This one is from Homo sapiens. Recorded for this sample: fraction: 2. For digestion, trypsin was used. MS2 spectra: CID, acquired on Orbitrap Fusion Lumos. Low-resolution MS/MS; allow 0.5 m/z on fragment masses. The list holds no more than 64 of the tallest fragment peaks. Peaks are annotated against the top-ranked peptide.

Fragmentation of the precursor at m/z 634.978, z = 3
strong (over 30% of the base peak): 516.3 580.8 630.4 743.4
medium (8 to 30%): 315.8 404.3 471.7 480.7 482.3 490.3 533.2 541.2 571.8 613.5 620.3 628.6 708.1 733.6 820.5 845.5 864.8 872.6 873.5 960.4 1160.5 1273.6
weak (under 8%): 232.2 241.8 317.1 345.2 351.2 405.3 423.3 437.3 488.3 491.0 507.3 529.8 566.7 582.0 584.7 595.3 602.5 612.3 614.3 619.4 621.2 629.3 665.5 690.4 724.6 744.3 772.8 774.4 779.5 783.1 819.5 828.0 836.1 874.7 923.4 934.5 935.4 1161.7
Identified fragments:
404.3 y4
630.4 y6
315.8 y6++
743.4 y7
872.6 y8
529.8 y10++
620.3 b4
774.4 b6
845.5 b7
960.4 b8
480.7 b8++
516.3 b9++
1160.5 b10
580.8 b10++
1273.6 b11
864.8 b16++
612.3 y6-H2O
471.7 b8-H2O++
507.3 b9-H2O++
571.8 b10-H2O++
820.5 b15-H2O++
533.2 y5 or b3
405.3 y4 M+1
621.2 b4 M+1
744.3 y7 M+1
873.5 y8 M+1
1161.7 b10 M+1
Candidates:
1. [TMT6plex]-STDSPGADAELPESAAR - 99%
Mods: a TMT 6/10/11-plex tag on the N-terminus
Chemical formula: C75[13C]4H128N21[15N]O32
Backbone bonds with an ion: 9 of 16
Taxon: Homo sapiens
Order not fixed by the main ion series: S1-S4, P5-G6, P12-E13, S14-A16